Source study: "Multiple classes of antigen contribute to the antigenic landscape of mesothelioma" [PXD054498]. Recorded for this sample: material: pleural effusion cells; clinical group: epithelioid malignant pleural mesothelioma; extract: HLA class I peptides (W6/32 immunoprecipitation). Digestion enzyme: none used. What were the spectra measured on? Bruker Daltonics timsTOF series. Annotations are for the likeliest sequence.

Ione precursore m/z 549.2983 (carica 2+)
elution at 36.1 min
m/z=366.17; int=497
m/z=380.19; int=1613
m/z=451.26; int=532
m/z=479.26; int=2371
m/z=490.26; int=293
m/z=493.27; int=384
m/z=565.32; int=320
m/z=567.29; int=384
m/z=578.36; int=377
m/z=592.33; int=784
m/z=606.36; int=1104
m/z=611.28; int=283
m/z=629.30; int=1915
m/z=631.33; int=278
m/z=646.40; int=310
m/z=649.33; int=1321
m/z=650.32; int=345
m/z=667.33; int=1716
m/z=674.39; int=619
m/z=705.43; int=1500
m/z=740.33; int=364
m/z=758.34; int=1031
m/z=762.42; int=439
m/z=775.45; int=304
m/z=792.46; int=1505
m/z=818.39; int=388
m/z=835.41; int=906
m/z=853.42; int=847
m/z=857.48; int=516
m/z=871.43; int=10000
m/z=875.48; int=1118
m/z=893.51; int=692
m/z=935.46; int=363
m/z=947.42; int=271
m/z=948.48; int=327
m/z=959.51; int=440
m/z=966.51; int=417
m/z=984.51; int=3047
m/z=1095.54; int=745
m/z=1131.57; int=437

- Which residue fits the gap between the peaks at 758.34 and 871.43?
  The residue mass of leucine or isoleucine (L/I) is 113.08, which matches the gap of 113.09.

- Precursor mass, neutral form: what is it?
  It is 1096.582 Da, since (m/z − 1.00728) × 2 gives that value.

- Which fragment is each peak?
  y_5	629.30
y_6	758.34
y_7	871.43
y_8	984.51
b_5	606.36
b_6	705.43
b_7	792.46
b_8	893.51
y_6-H2O	740.33
y_7-H2O	853.42
y_8-H2O	966.51
a_5	578.36
internal EHV	366.17
internal LEH	380.19
internal LEHV	479.26
internal ILEH	493.27

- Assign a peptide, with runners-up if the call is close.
  - IILEHVSTW | very high, 99%

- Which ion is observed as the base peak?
  The signal at m/z 871.43 corresponds to y_7, namely the last 7 residues (LEHVSTW), charge 1+.

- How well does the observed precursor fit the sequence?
  The error is -8.8 ppm relative to the theoretical m/z of 549.3031.

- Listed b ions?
  b5, b6, b7 and b8.

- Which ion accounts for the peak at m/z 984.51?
  The peak at m/z 984.51 is assigned to y_8, which represents the last 8 residues (ILEHVSTW), charge 1+.